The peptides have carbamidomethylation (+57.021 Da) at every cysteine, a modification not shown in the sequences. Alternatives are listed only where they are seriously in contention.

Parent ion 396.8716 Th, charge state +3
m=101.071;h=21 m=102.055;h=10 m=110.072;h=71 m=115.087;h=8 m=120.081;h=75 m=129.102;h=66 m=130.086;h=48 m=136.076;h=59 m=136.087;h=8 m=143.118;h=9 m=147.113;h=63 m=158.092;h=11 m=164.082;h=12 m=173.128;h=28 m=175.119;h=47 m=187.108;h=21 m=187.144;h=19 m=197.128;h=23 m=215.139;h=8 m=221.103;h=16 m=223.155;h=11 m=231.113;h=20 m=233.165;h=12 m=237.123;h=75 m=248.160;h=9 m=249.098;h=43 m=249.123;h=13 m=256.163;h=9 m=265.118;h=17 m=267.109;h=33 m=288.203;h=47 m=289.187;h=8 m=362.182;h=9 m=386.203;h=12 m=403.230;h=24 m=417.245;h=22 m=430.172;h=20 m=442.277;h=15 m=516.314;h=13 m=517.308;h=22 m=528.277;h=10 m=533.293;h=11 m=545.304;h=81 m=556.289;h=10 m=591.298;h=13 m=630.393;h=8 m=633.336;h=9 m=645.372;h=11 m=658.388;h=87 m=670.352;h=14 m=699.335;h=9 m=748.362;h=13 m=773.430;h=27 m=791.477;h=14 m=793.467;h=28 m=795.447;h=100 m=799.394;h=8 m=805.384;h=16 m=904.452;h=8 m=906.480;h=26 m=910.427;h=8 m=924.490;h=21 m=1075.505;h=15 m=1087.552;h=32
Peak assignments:
| m/z | ion |
|---|---|
| 795.45 | y6 |
| 658.39 | y5 |
| 545.30 | y4 |
| 237.12 | a2 |
| 110.07 | imm H |
| 136.08 | imm Y |
| 288.20 | y2 |
| 175.12 | y1 |
| 249.10 | internal EH-H2O |
| 267.11 | internal EH |
| 1087.55 | y8 |
| 906.48 | y7-H2O |
| 417.25 | y3 |
| 924.49 | y7 |
| 101.07 | imm Q |
| 430.17 | internal YEH |
| 265.12 | b2 |
| 158.09 | y1-NH3 |
| 102.06 | imm E |
| 528.28 | y4-NH3 |
What it could be: {"TYEHIQELR": "99%"}
Modifications: none
Mass error: -0.4 ppm
Intensity explained: 51%
Bonds covered: 8 of 8
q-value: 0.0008
Precursor neutral mass: 1187.593 Da

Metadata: Source species: Nicotiana benthamiana. The study isolates plant Cajal bodies from Nicotiana benthamiana leaves by fluorescence-activated nuclei and particle sorting of coilin-GFP-labelled particles and profiles them by label-free proteomics against nuclear input and negative-control samples. TurboID proximity labelling with Cajal body proteins as baits, against free TurboID, complements the isolated proteome. The deposited runs are search-engine peak list partitions, each pooling spectra from all samples of one experiment. Conditions of this sample: material: leaf; extract: streptavidin-enriched biotinylated proteins; treatment: biotin labelling; method: Q Exactive HF, top7; pooled peak list. Proteolysis: trypsin. Fragment m/z values are singly charged equivalents where a charge could be assigned, and as recorded otherwise.